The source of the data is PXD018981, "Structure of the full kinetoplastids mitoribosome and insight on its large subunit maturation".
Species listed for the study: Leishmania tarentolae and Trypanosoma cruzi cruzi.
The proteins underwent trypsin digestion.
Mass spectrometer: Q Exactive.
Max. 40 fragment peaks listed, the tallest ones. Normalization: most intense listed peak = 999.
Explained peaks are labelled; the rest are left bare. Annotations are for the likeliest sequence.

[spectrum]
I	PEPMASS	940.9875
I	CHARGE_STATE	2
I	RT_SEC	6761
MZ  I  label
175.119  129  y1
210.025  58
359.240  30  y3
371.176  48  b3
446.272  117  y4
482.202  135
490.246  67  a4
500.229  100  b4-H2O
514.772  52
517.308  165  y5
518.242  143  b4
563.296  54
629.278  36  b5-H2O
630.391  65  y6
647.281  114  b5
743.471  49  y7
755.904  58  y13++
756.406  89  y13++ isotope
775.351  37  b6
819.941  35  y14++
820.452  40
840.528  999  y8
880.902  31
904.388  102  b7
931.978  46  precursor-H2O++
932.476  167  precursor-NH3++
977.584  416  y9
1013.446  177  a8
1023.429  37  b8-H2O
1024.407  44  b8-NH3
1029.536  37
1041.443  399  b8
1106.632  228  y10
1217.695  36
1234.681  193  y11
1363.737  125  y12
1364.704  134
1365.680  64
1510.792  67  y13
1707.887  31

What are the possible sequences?
#1 [Gln->pyro-Glu]-QMKFEQEHPLLASALR 99%

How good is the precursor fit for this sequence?
A theoretical m/z of 940.9880 puts the error at -0.5 ppm.

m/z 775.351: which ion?
m/z 775.351 is b6: the first 6 residues (QMKFEQ), charge 1+.

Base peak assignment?
Ion: y8. m/z: 840.528. Corresponds to the last 8 residues (PLLASALR), charge 1+.